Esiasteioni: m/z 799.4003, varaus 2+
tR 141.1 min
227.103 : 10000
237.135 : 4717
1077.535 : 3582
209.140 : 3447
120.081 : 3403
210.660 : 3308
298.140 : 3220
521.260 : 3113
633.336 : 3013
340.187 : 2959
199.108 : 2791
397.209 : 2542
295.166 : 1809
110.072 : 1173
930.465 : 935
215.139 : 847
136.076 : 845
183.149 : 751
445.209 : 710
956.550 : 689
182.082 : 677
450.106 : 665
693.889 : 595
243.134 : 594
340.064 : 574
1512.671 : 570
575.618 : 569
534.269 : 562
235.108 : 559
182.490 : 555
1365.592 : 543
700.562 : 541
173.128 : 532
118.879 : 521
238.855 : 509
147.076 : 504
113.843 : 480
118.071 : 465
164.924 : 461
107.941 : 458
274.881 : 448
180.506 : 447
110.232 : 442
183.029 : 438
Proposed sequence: HVPEAVPEAFPELY (confidence 99%)
Mods: none; Elemental formula: C76H108N16O22; Precursor error: +2.3 ppm; Cleavages seen: 7 of 13; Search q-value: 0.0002
Ion assignments: 182.082: y1 | 295.166: y2 | 521.260: y4 | 237.135: b2 | 534.269: b5 | 633.336: b6 | 930.465: b9 | 1077.535: b10 | 209.140: a2 | 199.108: PE-28 internal | 215.139: EL-28 internal | 227.103: PE internal | 243.134: EL internal | 298.140: PEA internal | 340.187: PEL internal | 397.209: VPEA internal | 445.209: PEAF internal | 110.072: H immonium | 120.081: F immonium | 136.076: Y immonium

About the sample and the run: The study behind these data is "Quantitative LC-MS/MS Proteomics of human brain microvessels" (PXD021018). Taxon: Homo sapiens. Sample details: material: brain microvessels; extract: tryptic peptides (FASP). Digest: trypsin. Note that the data were acquired on Q Exactive HF with HCD fragmentation.